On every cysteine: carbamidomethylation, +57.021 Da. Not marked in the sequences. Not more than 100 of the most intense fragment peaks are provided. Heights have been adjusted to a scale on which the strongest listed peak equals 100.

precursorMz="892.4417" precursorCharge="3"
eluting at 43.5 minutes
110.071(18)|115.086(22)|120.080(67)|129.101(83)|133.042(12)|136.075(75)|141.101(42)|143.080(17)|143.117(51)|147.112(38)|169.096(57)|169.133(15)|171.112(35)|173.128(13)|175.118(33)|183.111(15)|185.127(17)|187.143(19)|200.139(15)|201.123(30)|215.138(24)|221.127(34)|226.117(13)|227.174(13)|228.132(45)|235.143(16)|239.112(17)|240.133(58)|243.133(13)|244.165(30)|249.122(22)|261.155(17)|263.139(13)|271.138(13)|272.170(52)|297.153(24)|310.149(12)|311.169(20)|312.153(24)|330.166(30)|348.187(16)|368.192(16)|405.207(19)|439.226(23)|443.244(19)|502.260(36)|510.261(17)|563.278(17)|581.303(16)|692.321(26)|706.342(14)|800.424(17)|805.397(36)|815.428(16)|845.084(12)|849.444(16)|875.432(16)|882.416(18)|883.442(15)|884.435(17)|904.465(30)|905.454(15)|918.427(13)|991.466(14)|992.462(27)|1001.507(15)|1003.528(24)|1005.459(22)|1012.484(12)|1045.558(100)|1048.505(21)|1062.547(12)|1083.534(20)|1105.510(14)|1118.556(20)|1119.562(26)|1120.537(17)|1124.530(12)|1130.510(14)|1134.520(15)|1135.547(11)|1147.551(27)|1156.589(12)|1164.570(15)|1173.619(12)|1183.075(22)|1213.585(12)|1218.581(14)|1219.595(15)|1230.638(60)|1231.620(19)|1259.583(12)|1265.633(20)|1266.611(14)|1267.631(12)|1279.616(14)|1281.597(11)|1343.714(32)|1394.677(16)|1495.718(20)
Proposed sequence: AAPAAGAAAAAEEKTEFDVVLESAGSNK
Estimated confidence: 0.99
Molecular formula: C114H183N31O43
Monoisotopic mass: 2674.3086 Da
Bonds covered: 21 of 27
Neutral mass: 2674.303 Da
Fragment ions: 129.101 y1-H2O; 120.080 immonium F; 240.133 b3; 147.112 y1; 805.397 y8; 330.166 internal-LES; 904.465 y9; 1147.551 y23^2+; 1119.562 y11 M+1; 692.321 y7; 312.153 internal-LES-H2O; 1003.528 y10; 297.153 internal-PAAG; 439.226 b6; 1183.075 y24^2+; 115.086 a2; 1048.505 b22-NH3^2+; 1495.718 y14; 1265.633 y12; 1118.556 y11; 1083.534 y21^2+; 311.169 b4; 405.207 y4; 563.278 y6; 143.080 b2; 510.261 b7; 261.155 y2; 368.192 internal-PAAGA; 581.303 b8; 348.187 y3; 1394.677 y13; 905.454 b12-H2O; 1164.570 b25^2+; 1218.581 y25^2+; 271.138 internal-AAGA; 845.084 y26^3+; 1012.484 y19^2+

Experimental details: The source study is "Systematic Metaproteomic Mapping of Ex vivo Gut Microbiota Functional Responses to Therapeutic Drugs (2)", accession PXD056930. Sample conditions: organism: human gut metagenome; material: feces (ex vivo cultured gut microbiota). Protein digestion was performed with trypsin. Measured on Orbitrap Exploris 480 (HCD).